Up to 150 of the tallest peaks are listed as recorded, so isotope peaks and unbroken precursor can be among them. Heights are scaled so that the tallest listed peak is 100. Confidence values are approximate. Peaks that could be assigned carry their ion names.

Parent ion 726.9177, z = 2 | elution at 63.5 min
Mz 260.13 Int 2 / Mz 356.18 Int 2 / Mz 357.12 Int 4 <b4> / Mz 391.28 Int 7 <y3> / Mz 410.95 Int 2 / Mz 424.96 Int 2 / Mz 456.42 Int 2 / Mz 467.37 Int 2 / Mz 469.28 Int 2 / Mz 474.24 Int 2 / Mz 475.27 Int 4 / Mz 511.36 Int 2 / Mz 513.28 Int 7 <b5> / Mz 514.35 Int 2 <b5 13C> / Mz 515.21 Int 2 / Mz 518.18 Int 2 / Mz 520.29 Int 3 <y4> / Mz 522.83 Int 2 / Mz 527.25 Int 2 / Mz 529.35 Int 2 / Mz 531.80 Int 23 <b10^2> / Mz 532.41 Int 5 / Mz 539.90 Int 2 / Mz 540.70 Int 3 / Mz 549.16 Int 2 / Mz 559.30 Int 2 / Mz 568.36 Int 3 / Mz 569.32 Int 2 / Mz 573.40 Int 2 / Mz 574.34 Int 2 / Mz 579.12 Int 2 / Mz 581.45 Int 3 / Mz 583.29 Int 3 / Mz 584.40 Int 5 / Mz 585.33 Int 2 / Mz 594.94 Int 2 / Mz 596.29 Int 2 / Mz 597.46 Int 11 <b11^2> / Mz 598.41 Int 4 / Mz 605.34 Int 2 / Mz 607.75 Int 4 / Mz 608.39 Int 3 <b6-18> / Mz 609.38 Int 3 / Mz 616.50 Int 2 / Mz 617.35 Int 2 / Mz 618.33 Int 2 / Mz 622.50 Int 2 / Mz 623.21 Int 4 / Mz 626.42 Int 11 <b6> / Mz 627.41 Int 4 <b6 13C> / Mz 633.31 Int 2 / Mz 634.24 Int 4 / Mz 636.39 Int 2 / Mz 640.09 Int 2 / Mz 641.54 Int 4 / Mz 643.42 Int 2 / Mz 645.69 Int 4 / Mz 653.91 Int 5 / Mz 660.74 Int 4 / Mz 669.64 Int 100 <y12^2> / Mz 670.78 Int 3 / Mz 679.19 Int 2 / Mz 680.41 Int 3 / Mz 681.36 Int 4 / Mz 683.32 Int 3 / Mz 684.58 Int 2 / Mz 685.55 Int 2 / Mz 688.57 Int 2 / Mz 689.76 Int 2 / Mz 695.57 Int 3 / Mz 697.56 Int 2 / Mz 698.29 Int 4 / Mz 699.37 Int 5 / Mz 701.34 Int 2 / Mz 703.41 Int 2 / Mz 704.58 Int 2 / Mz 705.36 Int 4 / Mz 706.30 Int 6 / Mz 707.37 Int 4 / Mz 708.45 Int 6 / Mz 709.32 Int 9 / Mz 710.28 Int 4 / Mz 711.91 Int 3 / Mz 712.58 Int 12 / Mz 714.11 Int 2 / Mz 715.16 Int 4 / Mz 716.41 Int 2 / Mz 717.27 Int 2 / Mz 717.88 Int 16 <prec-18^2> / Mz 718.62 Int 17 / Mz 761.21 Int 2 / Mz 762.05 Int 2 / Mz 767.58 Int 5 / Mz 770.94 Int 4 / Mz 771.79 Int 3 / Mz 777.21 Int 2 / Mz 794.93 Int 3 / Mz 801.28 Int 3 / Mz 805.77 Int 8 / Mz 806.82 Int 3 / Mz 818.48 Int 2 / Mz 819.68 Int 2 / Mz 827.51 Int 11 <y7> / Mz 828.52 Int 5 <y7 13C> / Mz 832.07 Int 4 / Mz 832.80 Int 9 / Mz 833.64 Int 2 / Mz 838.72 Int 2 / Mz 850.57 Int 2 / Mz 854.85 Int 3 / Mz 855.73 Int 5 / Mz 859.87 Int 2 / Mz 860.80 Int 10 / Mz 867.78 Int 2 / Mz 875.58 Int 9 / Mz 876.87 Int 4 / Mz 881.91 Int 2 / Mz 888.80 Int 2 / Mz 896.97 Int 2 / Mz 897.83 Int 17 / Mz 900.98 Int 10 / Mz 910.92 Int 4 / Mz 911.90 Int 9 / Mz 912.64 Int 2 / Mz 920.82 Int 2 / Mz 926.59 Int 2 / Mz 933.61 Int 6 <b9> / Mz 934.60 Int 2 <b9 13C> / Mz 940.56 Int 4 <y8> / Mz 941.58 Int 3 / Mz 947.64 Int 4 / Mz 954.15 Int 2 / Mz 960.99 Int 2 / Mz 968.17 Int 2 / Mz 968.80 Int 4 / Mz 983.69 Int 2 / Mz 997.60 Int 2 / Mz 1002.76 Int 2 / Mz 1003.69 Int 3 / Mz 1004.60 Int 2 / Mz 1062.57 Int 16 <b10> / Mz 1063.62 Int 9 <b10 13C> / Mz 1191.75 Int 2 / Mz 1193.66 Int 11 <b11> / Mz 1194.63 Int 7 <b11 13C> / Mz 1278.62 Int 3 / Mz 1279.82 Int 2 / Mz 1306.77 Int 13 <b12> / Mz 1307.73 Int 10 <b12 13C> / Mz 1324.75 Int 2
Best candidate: DGALRLPPLEMLK
P(correct): 0.99
Formula: C65H113N17O18S | Monoisotopic mass: 1451.8170 Da | From protein: Methylthioribulose-1-phosphate dehydratase (mtnB, A0A1E7YJC6) | Neutral mass: 1451.821 Da | Order not fixed by the main ion series: G2-L4, P7-L9

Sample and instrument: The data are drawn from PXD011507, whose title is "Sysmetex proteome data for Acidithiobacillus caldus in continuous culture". Sample from Acidithiobacillus caldus. Sample details: strain: DSM 8584; genome: GCF_000175575.2; setting: axenic continuous culture, 38 °C; medium: Mackintosh basal salt medium with 5 mM potassium tetrathionate, pH 2.0. Digestion was done with trypsin. Instrument used: LTQ Orbitrap Elite. Fragmentation used: CID. The fragment scans are low resolution (about ±0.5 m/z).